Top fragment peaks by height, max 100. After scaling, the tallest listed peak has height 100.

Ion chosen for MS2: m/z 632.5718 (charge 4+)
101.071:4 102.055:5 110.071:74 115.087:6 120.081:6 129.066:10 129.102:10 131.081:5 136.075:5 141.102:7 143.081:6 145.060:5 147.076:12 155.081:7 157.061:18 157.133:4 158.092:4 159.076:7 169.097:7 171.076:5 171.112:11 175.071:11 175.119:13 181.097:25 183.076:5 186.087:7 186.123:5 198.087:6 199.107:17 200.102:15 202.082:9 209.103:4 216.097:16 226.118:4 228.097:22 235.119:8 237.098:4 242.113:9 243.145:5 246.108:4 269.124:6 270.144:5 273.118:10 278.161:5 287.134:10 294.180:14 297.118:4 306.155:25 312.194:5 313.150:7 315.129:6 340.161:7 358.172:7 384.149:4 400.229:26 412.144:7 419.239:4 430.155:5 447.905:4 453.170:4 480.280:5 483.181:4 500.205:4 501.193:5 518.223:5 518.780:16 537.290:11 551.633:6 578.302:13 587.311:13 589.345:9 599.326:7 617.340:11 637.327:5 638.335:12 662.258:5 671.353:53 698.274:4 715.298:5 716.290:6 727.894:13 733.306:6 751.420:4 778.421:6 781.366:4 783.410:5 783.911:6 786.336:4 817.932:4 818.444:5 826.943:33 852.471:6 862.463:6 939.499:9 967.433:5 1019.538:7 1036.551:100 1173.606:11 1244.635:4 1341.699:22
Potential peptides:
1) SSASNASGAAAPTLPAHPSTLTHPQR, very high
Mods: none
Calculated monoisotopic mass: 2526.2575 Da
Matched intensity: 80%
Protein: Tyrosine-protein kinase ZAP-70 (ZAP70, P43403)
Order not shown by the fragments: S4-A6, S7-A9, P15-A16, P24-Q25
Matched peaks:
1036.551 y9
110.071 immonium H
671.353 y12(2+)
826.943 y15(2+)
400.229 y3
306.155 internal PAH
181.097 internal PT-H2O
228.097 b3-H2O
1341.699 y12
157.061 b2-H2O
199.107 internal PT
518.780 y9(2+)
216.097 internal ASG
200.102 internal GAA
578.302 y10-H2O(2+)
587.311 y10(2+)
175.119 y1
727.894 y13(2+)
638.335 y5
147.076 a2
617.340 internal PTLPAH
171.112 internal PT-CO
537.290 y4
1173.606 y10
175.071 b2
287.134 internal ASGA
273.118 internal ASN
129.066 internal GA
939.499 y8
202.082 internal SN
235.119 internal HP
186.087 internal NA
159.076 internal SA
169.097 internal AP
141.102 internal AP-CO
862.463 y16(2+)
198.087 internal ASG-H2O
143.081 internal AA
778.421 y14(2+)
551.633 y15(3+)
115.087 internal AA-CO
716.290 b9-NH3
315.129 b4-H2O
852.471 y7
733.306 b9
518.223 b6
715.298 b9-H2O
131.081 internal SA-CO
430.155 b5-NH3
145.060 internal SG
270.144 internal APT
637.327 internal PSTLTH
480.280 internal PTLPA
501.193 b6-NH3
817.932 y15-H2O(2+)
751.420 y6
226.118 internal PQ
246.108 b3
209.103 internal AH
101.071 immonium Q
158.092 y1-NH3
447.905 y12(3+)
786.336 b10-H2O
419.239 internal LPAH
500.205 b6-H2O

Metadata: Organism: Homo sapiens. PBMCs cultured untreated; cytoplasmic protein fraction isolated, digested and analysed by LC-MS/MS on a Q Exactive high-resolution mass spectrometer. Experimental condition: material: peripheral blood mononuclear cells; treatment: untreated control; extract: cytoplasmic proteins; method: LC-MS/MS, Q Exactive. Precursor fragmentation: HCD.